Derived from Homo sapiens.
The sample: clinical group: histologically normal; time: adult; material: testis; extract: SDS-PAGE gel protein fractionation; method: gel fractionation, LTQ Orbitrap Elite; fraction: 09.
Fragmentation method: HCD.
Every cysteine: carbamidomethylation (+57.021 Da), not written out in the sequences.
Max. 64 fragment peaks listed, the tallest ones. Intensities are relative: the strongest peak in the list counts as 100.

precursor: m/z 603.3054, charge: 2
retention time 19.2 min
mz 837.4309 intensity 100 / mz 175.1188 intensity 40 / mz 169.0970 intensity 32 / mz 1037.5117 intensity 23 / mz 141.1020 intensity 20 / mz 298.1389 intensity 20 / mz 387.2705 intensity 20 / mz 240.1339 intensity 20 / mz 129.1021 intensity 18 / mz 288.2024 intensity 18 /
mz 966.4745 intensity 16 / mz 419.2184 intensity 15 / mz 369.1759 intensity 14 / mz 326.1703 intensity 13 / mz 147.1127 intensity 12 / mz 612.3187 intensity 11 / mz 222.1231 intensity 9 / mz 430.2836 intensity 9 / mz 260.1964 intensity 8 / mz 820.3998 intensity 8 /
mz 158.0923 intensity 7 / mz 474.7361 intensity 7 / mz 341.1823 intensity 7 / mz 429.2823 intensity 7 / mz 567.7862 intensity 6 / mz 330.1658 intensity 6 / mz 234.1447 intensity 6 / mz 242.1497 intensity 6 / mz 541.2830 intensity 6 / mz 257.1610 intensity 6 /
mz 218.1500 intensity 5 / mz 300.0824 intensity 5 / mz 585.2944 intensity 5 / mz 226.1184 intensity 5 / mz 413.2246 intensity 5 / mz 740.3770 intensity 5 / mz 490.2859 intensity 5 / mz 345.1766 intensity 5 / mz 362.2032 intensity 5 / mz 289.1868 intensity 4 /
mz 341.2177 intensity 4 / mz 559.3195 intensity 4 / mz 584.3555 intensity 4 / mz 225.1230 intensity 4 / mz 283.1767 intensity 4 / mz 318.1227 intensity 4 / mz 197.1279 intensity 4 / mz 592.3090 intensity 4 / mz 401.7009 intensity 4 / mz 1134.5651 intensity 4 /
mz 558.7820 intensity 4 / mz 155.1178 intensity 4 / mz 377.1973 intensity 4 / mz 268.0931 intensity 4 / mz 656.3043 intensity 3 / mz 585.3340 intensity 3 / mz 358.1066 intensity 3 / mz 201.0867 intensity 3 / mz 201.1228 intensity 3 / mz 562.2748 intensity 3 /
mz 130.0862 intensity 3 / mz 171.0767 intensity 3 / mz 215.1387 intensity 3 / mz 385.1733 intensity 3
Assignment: APAEPQAQHTR
Confidence in the match: very high, 99%
Error: +1.1 ppm | Share of listed intensity explained: 63% | Source protein: Wolframin (WFS1, O76024) | Measured neutral mass: 1204.596 Da | Order taken from the database: H9-T10
Peaks accounted for:
y7 837.4309
y1 175.1188
b2 169.0970
y9 1037.5117
a2 141.1020
internal-PAE 298.1389
b3 240.1339
y8 966.4745
y7^2+ 419.2184
b4 369.1759
y5 612.3187
b3-18 222.1231
y7-17 820.3998
y1-17 158.0923
y8-18^2+ 474.7361
a4 341.1823
y10^2+ 567.7862
y4 541.2830
internal-PQ 226.1184
y3 413.2246
y6 740.3770
y10 1134.5651
y10-18^2+ 558.7820
internal-AE 201.0867
internal-PQAQH 562.2748